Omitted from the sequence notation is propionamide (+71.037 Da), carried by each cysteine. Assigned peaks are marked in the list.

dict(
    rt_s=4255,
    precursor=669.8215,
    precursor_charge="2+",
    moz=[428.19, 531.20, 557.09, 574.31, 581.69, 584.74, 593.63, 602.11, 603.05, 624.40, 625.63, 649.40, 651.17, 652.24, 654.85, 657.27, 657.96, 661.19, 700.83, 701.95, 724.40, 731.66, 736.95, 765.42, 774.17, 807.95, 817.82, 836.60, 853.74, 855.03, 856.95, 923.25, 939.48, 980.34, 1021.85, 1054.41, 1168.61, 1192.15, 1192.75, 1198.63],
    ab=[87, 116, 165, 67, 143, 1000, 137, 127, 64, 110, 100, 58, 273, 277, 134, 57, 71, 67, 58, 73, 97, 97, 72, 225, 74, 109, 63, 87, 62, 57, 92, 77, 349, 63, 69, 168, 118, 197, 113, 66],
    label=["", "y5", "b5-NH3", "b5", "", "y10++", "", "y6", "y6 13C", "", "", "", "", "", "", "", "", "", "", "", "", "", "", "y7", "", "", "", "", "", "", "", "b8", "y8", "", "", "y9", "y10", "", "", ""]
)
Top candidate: GINDCYADLGVK
Match confidence: confident, 99%
Close rivals: none in contention
Modifications: only the fixed ones
Elemental formula: C57H91N15O20S
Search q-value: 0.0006
Taxon: Desulfovibrio falkowii

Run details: In terms of species, the sample is from Desulfovibrio falkowii. Cell pellets sonicated; 10 µg protein on C18 Empore stage-tip, DTT reduction, alkylation, on-tip trypsin digestion; nanoLC (Magic C18AQ) with LTQ-Orbitrap XL, label-free. Conditions of this sample: strain: G11 (DSM 7057); material: cells; medium: heterotrophic (acetate/H2/CO2/sulphate); time: late exponential phase. Enzymatic digestion was performed using trypsin. Fragmented by CID. Fragment tolerance: 0.5 m/z.